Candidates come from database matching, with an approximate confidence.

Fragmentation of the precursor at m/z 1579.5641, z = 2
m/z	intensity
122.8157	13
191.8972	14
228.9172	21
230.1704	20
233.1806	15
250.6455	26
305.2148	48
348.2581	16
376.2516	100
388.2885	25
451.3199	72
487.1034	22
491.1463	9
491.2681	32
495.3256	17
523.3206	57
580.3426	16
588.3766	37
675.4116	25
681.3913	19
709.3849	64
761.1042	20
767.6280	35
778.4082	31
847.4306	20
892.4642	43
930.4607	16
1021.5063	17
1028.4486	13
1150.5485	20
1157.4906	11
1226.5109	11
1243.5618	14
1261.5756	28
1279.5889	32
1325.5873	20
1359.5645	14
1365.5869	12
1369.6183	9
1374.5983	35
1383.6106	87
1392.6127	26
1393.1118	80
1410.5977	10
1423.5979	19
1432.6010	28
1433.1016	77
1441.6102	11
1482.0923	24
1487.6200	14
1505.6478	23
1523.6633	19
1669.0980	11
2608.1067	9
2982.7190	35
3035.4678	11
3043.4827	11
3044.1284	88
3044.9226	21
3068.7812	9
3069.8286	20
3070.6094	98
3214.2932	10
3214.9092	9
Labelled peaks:
305.21,intact tag
348.26,a1
376.25,b1
451.32,y1
495.33,a2
523.32,b2
580.34,b3
588.38,y2
675.41,y3
681.39,a4
709.38,b4
778.41,b5-H3PO4
892.46,y5
1021.51,y6
1150.55,y7
1261.58,y8-H2O
1279.59,y8
1505.65,y10-H2O
1523.66,y10
Match: [+304.2071]-AFGES[+79.9663]S[+79.9663]T[+79.9663]ES[+79.9663]DEDEEEGC[+57.0215]SHK[+304.2071]
Conf.: high, 95%
Modified residues: a TMTpro tag on the N-terminus, phosphorylation on S5, phosphorylation on S6, phosphorylation on T7, phosphorylation on S9, carbamidomethylation on C17 and a TMTpro tag on K20; Chemical formula: C103[13C]14H182N26[15N]4O61P4S; Calculated monoisotopic mass: 3157.1084 Da; Bond coverage: 12 of 19; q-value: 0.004

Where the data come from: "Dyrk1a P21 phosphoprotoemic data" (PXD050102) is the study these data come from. Sample source (organism): Mus musculus. Whole brains snap-frozen, trypsin-digested, fractionated by solid-phase extraction; phosphopeptides enriched by site-specific antibody immunoaffinity (protein A beads); LC-MS/MS on Orbitrap Fusion. The sample: material: whole brain; time: postnatal day 21; extract: phosphopeptide immunoaffinity enrichment. Protease used: trypsin. Run on Orbitrap Fusion, fragmented with HCD.